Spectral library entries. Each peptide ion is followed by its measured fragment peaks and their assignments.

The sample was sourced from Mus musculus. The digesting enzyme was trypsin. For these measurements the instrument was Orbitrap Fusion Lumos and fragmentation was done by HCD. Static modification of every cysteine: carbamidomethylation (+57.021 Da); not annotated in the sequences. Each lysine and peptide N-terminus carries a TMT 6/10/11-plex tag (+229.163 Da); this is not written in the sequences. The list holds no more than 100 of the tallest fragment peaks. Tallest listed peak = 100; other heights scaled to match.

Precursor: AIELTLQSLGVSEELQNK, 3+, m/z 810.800
120.081	5.7
136.076	4.6
141.066	2.8
158.092	11.2
178.201	26.2
178.207	2.8
181.061	2.6
183.149	11.1
186.087	19.9
198.087	4.3
199.108	3.7
199.181	4.0
211.144	9.5
217.081	2.6
227.102	9.8
230.170	33.4 "cleaved tag"
239.113	2.3
240.134	5.0
242.150	3.3
254.150	3.0
271.176	7.0
281.161	5.5
282.145	5.1
284.124	24.5
299.171	53.8
299.184	2.7
301.207	3.3 "b1"
311.171	4.1
324.228	8.3
346.125	3.5 "int SEE"
351.203	2.9
369.213	22.2
370.232	7.2
376.276	53.8 "y1"
379.237	2.5
397.208	11.1
412.256	2.7
414.291	3.6 "b2"
426.773	6.4
435.777	2.5
473.292	4.0 "y2-17"
473.329	3.6
482.298	3.8
489.360	22.9
490.319	19.7 "y2"
491.301	2.3
510.292	3.7
534.319	6.4
539.340	4.7
543.331	20.1 "b3"
579.352	3.3
582.288	2.9
590.861	2.4
601.351	6.5 "y3-17"
602.444	17.4
607.346	3.3
618.377	18.0 "y3"
656.418	20.7 "b4"
686.407	6.1
692.433	3.6
713.440	4.4
715.528	4.9
720.429	4.2
729.471	2.8 "a5"
731.461	12.0 "y4"
739.455	22.3 "b5-18"
749.438	5.6
757.465	35.5 "b5"
794.569	3.0
812.580	100.0
814.467	5.7
852.540	8.9 "b6-18"
860.503	8.9 "y5"
870.549	25.1 "b6"
887.572	3.5
890.481	5.3
926.664	2.8
927.550	2.6
971.537	2.7 "y6-18"
982.685	8.8
989.547	3.9 "y6"
998.606	14.5 "b7"
1024.602	16.5
1058.565	2.3 "y7-18"
1059.553	4.1 "y7-17"
1067.629	14.2 "b8-18"
1076.578	19.4 "y7"
1085.638	9.0 "b8"
1112.729	3.7
1121.670	2.4
1125.650	4.2
1175.650	3.0 "y8"
1180.711	4.5 "b9-18"
1191.763	3.4
1208.780	35.4
1209.783	49.4
1232.667	9.3 "y9"
1255.744	6.6 "b10"
1321.870	2.9
1322.867	3.8
Estimated confidence: confident

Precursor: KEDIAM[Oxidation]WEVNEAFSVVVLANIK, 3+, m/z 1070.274
120.081	17.0 "imm. F"
136.075	6.1
136.218	3.5
153.666	4.2
159.092	11.3 "imm. W"
161.758	3.8
175.119	6.0
178.198	21.6
178.204	100.0
185.380	4.5
230.170	30.6 "cleaved tag"
244.093	6.7 "int NE"
251.573	4.7
254.149	5.9
273.213	5.0
306.475	5.0
326.171	5.1
370.205	5.7
376.276	57.3 "y1"
403.205	5.1
416.254	8.1 "b3^2"
489.359	11.5 "y2"
508.312	10.7 "b5^2"
528.154	5.4
565.953	6.0
581.830	9.7 "b6^2"
603.403	18.4 "y3"
611.472	5.1
642.875	6.0
674.440	18.9 "y4"
693.393	6.5
707.893	12.5
739.392	20.9 "b8^2"
756.924	8.2
774.929	7.9
787.524	14.5 "y5"
831.498	11.6 "b3"
845.948	8.0 "b10^2"
868.445	5.8
886.594	11.1 "y6"
910.467	7.0 "b11^2"
910.969	20.3
932.479	5.7
937.478	8.0 "b12-17^2"
946.490	10.9
985.656	12.8 "y7"
1015.617	7.1 "b5"
1022.042	7.1
1054.530	17.8 "b14-17^2"
1296.757	7.6
1330.214	6.3
1348.721	7.0
1413.769	6.1 "b8-64"
1414.783	8.2 "b8-64 13C"
1461.779	6.7
1518.783	7.8
Estimated confidence: probable

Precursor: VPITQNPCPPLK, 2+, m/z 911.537
159.092	2.3
167.081	2.5
173.149	2.7
175.119	2.4
176.160	2.3
178.202	10.5
183.149	5.6
188.159	3.0
211.144	3.1
226.082	2.5
227.066	3.6
230.113	3.1
230.170	69.8 "cleaved tag"
244.093	4.6
258.091	3.6
272.124	2.3
273.212	3.3
283.104	3.2
284.088	2.3
301.114	8.2
301.207	6.8
301.244	34.6 "a1"
312.192	3.6 "int PIT"
329.239	37.0 "b1"
337.151	6.3
344.156	3.0 "int TQN"
354.177	5.0
355.161	9.0
372.188	2.8
376.276	20.3 "y1"
382.172	3.8
383.156	5.5
400.183	3.0
414.291	3.8
426.291	3.8 "b2"
440.250	3.2 "int PITQ"
463.308	18.2
489.360	3.0 "y2"
508.288	2.3
511.381	3.6 "a3"
523.299	3.8
525.314	3.4
526.339	3.2
529.318	23.5
529.346	2.9
537.267	5.5
539.375	9.3 "b3"
554.293	8.0 "int PITQN"
578.335	6.7
586.413	16.0 "y3"
608.351	5.0
640.423	6.8 "b4"
642.402	8.3
651.348	2.7 "int PITQNP"
683.465	100.0 "y4"
689.367	4.2
706.393	11.1
713.439	8.0
737.394	17.2
740.488	3.0 "a5"
768.482	9.4 "b5"
783.382	3.0
801.392	4.4
811.377	2.6
812.411	2.2
821.420	11.0
842.482	8.8
847.451	33.3
852.420	4.9
854.530	3.7 "a6"
871.938	2.9
879.450	6.5
882.523	16.9 "b6"
922.467	14.4
940.547	38.9 "y6"
957.508	15.6
1037.567	2.3 "y7-17"
1052.500	5.0
1054.590	8.2 "y7"
1058.556	2.5
1086.552	7.9
1108.546	8.4
1111.611	5.4 "a8"
1139.607	6.7 "b8"
1165.588	6.4
1169.586	3.0
1182.651	2.6 "y8"
1195.577	9.2
1280.609	4.2
1283.696	4.4 "y9"
1292.597	2.6
1309.620	6.7
1393.694	3.2
1422.702	3.9
1476.806	2.4 "y11-17"
1493.832	12.8 "y11"
1535.766	3.9
1538.775	3.2
1539.776	4.4
1664.940	3.1
Estimated confidence: confident

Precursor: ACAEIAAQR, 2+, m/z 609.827
136.075	6.4
158.092	5.1 "y1-17"
171.113	2.5
175.119	43.4 "y1"
176.159	4.4
178.201	29.8
183.112	9.0
188.159	2.7
201.123	16.7
211.107	3.8
226.118	2.8
230.170	57.4 "cleaved tag"
232.074	2.9 "int CA"
245.076	7.6
252.097	3.3
268.140	5.0
269.124	7.3
272.171	13.0
273.212	12.5 "a1"
285.009	2.7
286.151	12.2 "y2-17"
301.207	17.2 "b1"
303.009	2.8
303.177	6.8 "y2"
305.738	2.4
312.033	2.6
317.202	2.5
325.392	2.8
326.135	4.3
331.163	4.2
340.161	11.5
349.162	2.6
355.070	6.1
357.188	3.7 "y3-17"
361.118	6.0 "int CAE"
374.214	5.5 "y3"
376.276	19.8
386.259	3.6
387.134	3.6
387.201	3.2
387.705	7.3
392.774	2.5
423.224	3.3
428.226	4.2 "y4-17"
432.156	3.5
433.244	4.5 "a2"
440.919	2.5
445.252	6.1 "y4"
445.296	3.1
461.238	12.1 "b2"
473.327	2.8
498.169	2.4
504.279	9.3 "a3"
513.265	4.9
520.811	4.3
532.275	12.9 "b3"
539.747	2.5
545.313	11.5
558.335	25.8 "y5"
564.322	4.5
583.307	7.7
598.801	8.8
599.587	2.9
600.822	6.5 "precursor-18^2"
600.858	2.9
601.315	5.3 "precursor-17^2"
617.382	3.4
633.323	11.2 "a4"
639.571	2.7
655.356	3.5
661.317	100.0 "b4"
664.339	2.7
674.403	19.1
687.378	9.3 "y6"
719.626	3.5
746.370	8.8
746.409	6.1 "a5"
758.415	14.2 "y7"
774.401	54.6 "b5"
817.442	4.3 "a6"
845.438	52.1 "b6"
857.404	3.3
898.466	3.1 "b7-18"
916.475	33.5 "b7"
918.445	28.0 "y8"
933.505	6.0
970.506	4.8
973.514	3.5
989.481	25.5
1025.292	3.0
1043.494	4.2
1044.530	7.4 "b8"
1045.506	5.7
1046.504	6.5
1060.520	19.4
1060.581	3.4
1061.517	96.4
1061.599	4.7
1064.527	82.8
1075.390	2.8
Estimated confidence: confident

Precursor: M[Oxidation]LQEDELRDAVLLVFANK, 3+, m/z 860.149
120.081	4.2 "imm. F"
173.149	1.4
178.199	15.5
178.206	10.2
230.170	25.0 "cleaved tag"
253.166	1.4
285.212	2.5
313.207	3.6
313.245	1.5
336.200	1.7
343.254	2.0
372.280	2.2
376.275	15.2 "y1"
377.205	2.5 "b1"
426.291	2.8 "b2-64"
463.308	2.1
489.359	2.5
490.291	1.6 "b2"
490.319	8.4 "y2"
505.317	2.6
554.350	3.9 "b3-64"
561.355	12.6 "y3"
598.828	1.7
607.833	1.9
620.345	3.3
656.340	5.8
679.827	1.7 "b9-17^2"
683.393	2.2 "b4-64"
691.858	2.3
708.423	22.3 "y4"
727.395	1.5
736.425	1.3
741.395	5.6
767.412	2.5
767.770	2.8
773.392	2.2 "b11^2"
783.936	1.5
791.454	1.8
791.778	8.2
794.493	13.1 "y12^2"
797.935	12.1
798.421	11.7 "b5-64"
807.492	11.4 "y5"
810.466	1.9
815.456	13.5
821.495	2.2
824.800	1.7
829.933	2.9 "b12^2"
832.815	1.4
833.140	3.0
838.751	1.9
838.815	100.0 "precursor-64^3"
840.480	1.9
854.419	1.7
854.477	15.1 "precursor-17^3"
855.139	1.5
866.473	1.7
886.979	1.4
890.014	2.1
899.466	2.5
904.011	8.2
916.528	4.0 "y14^2"
920.576	7.6 "y6"
927.460	8.4 "b6-64"
936.010	1.4 "b14^2"
943.534	2.9
977.544	3.3
981.052	2.1 "y15^2"
991.460	4.9 "b6"
1008.053	4.4
1013.061	3.9
1033.660	6.1 "y7"
1040.542	3.4 "b7-64"
1045.077	6.7
1070.085	3.5
1070.582	5.2
1072.082	2.3
1079.091	3.3
1093.108	2.4 "y17-17^2"
1100.597	1.3
1101.618	7.8 "y17^2"
1132.729	2.4 "y8"
1143.137	6.0
1170.147	1.4
1170.646	3.2
1171.651	6.0
1178.657	13.7
1203.655	1.8
1203.763	4.6 "y9"
1211.157	1.6
1311.669	2.2 "b9-64"
1318.788	2.3 "y10"
1365.689	2.6
1464.755	2.2
1481.778	1.6 "b11-64"
1577.828	1.9
1594.860	1.9 "b12-64"
1679.951	1.5
1707.943	2.4 "b13-64"
1708.978	1.3
Estimated confidence: confident

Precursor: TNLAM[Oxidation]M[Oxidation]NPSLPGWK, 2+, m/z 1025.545
159.092	2.0 "imm. W"
173.149	3.5
176.159	1.5
178.200	14.0
178.206	7.1
186.152	1.3
188.159	1.5
230.170	28.1 "cleaved tag"
287.192	1.3
303.223	4.0 "a1"
313.166	1.3
331.218	7.4 "b1"
376.276	19.8 "y1"
417.266	7.0 "a2"
445.261	18.1 "b2"
446.244	1.5
530.350	16.8 "a3"
558.306	1.5
558.345	17.9 "b3"
560.304	2.2
562.312	3.2
562.355	7.8 "y2"
601.387	3.4 "a4"
619.376	6.3 "y3"
629.381	27.7 "b4"
684.424	1.5
712.419	11.3 "b5-64"
715.425	2.9
716.429	100.0 "y4"
741.446	4.0
769.438	1.4
770.442	1.5
776.417	4.9 "b5"
795.456	7.3
812.483	2.0 "y5-17"
829.513	8.8 "y5"
838.460	1.7
855.487	3.5
856.489	4.0
859.457	3.4 "b6-64"
876.478	1.9
881.504	3.0
883.480	1.7
909.498	15.0
916.545	2.6 "y6"
920.485	1.6
926.530	6.1
927.010	2.2
942.034	1.9
945.501	1.7
946.506	2.0
949.040	6.7
953.043	4.0
953.536	6.4
961.546	2.8
962.049	41.2
971.557	1.6
973.497	8.6 "b7-64"
985.535	3.1
986.537	3.7
994.048	12.0
996.587	1.4
1011.583	2.6
1012.586	3.0
1013.596	19.5 "y7"
1014.600	22.4 "y7 13C"
1037.490	2.0 "b7"
1038.495	2.0 "b7 13C"
1065.587	2.5
1067.604	1.9
1068.609	2.4
1075.573	2.2
1076.570	3.0
1093.583	5.9
1094.585	6.6
1127.639	2.5 "y8"
1128.643	5.9
1140.566	1.9
1157.581	4.2 "b9-64"
1178.672	3.9
1179.674	5.4
1188.653	1.9
1189.656	4.2
1206.667	4.7
1207.668	7.6
1210.674	2.0 "y9-64"
1211.679	3.7
1242.669	2.5
1243.672	5.1
1253.659	1.9
1270.666	1.6 "b10-64"
1271.668	4.0
1293.711	1.7
1294.714	5.2
1307.671	1.3
1358.713	1.4
1364.754	1.3
1365.752	4.7
1764.962	2.9
1767.971	3.3
Estimated confidence: confident